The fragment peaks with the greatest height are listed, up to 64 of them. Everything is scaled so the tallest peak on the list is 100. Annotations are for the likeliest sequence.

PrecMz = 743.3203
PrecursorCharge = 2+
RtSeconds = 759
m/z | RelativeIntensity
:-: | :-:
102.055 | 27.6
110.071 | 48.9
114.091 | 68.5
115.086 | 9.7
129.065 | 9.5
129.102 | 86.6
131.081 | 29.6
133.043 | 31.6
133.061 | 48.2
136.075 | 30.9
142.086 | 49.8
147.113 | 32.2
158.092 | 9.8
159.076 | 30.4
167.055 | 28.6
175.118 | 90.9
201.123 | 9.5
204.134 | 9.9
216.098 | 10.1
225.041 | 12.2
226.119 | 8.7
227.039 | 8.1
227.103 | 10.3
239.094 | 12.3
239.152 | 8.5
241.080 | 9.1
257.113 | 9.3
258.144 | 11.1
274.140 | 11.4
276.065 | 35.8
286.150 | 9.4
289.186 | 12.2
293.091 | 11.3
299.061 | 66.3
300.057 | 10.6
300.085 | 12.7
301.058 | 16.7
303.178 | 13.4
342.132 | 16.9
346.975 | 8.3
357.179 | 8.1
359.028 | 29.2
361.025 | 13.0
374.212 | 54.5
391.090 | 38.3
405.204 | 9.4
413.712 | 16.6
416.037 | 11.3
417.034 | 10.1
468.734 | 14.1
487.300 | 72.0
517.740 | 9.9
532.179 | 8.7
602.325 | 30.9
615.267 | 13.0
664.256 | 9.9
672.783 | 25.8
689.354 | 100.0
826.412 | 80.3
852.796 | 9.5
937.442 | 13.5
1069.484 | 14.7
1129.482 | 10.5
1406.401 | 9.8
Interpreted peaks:
175.12 y1
303.18 y2
374.21 y3
487.30 y4
602.33 y5
689.35 y6
826.41 y7
413.71 y7(2+)
1069.48 y9
615.27 y10(2+)
672.78 y11(2+)
142.09 b1
257.11 b2
532.18 b4
158.09 y1-17
286.15 y2-17
405.20 y7-17(2+)
937.44 y8-17
468.73 y8-18(2+)
114.09 a1
276.07 int(DC(+57.02))
391.09 int(DC(+57.02)D)
110.07 imm. H
133.04 imm. C(cam)
Leading candidate: (+42.01)-VDC(+57.02)DQHSDIAQR
Est. probability: 99%
Runners-up: n/a
Elemental formula: C58H92N20O24S; Calculated mass: 1484.6314 Da; Mass error: -3.6 ppm; Bond coverage: 11 of 11; From protein: Endoplasmic reticulum resident protein 44 (ERP44, Q9BS26); Observed mass: 1484.626 Da; Residues the ladder does not order: none

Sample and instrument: In terms of species, the sample is from Homo sapiens. Experimental condition: run type: fraction series; material: post-mortem brain tissue; clinical group: dementia; fraction: ERLIC fraction 14. Digested with trypsin. How were the ions fragmented? By HCD.